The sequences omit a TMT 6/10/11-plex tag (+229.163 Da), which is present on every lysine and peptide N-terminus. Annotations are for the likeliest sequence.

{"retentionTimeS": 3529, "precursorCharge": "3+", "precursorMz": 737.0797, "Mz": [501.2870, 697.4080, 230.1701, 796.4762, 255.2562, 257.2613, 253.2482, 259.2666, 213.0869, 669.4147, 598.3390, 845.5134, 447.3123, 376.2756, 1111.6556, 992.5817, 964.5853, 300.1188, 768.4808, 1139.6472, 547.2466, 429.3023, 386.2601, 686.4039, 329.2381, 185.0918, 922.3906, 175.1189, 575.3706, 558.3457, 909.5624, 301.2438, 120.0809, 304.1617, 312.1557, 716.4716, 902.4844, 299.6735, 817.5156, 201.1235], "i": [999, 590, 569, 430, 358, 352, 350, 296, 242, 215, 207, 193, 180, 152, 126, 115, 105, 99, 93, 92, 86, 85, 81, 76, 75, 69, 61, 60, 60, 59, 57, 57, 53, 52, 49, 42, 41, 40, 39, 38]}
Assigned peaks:
  376.2756 y1+ +K
  447.3123 y2+ +A
  575.3706 y3+ +Q
  902.4844 y6+ +TN[Ammonia-loss]E
  329.2381 b1+ +V
  386.2601 b2+ +G
  501.2870 b3+ +D
  598.3390 b4+ +P
  697.4080 b5+ +V
  796.4762 b6+ +V
  909.5624 b7+ +I
  429.3023 y2-H2O+
  558.3457 y3-NH3+
  686.4039 y4-H2O+
  301.2438 a1+
  669.4147 a5+
  768.4808 a6+
  185.0918 int SP
  201.1235 int IS
  213.0869 int DP
  300.1188 int SPD
  312.1557 int DPV
  230.1701 cleaved tag
Proposed peptide: VGDPVVISPDVTN[Ammonia-loss]EQAK (likely)
Measured neutral mass: 2208.217 Da

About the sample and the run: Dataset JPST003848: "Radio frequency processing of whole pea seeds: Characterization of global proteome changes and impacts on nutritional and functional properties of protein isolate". The sample material stems from Lathyrus oleraceus subsp. oleraceus. Protein isolate from pea seeds, TMT labelling, fractionation into 8 fractions per plex, LC-MS/MS on Q Exactive. Peptides were generated by digestion with trypsin. Measured on Q Exactive.